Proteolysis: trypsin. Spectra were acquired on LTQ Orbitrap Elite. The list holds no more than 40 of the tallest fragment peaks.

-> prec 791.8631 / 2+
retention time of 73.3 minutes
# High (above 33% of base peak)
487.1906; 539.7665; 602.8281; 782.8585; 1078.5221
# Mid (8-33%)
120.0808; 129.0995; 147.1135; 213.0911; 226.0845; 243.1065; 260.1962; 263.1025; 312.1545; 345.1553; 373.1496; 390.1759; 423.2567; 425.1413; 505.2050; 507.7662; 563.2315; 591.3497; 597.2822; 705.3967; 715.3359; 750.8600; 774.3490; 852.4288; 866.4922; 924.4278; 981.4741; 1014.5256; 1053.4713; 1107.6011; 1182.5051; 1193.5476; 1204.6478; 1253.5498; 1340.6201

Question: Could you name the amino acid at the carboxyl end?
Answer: Residue: lysine (K).

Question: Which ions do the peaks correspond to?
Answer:
mz,ion
147.1135,y1+
260.1962,y2+
423.2567,y3+
591.3497,y5+
705.3967,y6+
852.4288,y7+
981.4741,y8+
1078.5221,y9+
539.7665,y9++
1193.5476,y10+
597.2822,y10++
1340.6201,y11+
243.1065,b2+
390.1759,b3+
505.2050,b4+
1014.5256,y9-CH4SO+
507.7662,y9-CH4SO++
226.0845,b2-NH3+
373.1496,b3-NH3+
487.1906,b4-H2O+
782.8585,p-H2O++
263.1025,FD internal
120.0808,imm F

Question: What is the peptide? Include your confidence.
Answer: QNFDPEM[+15.9949]NPAYLK (high)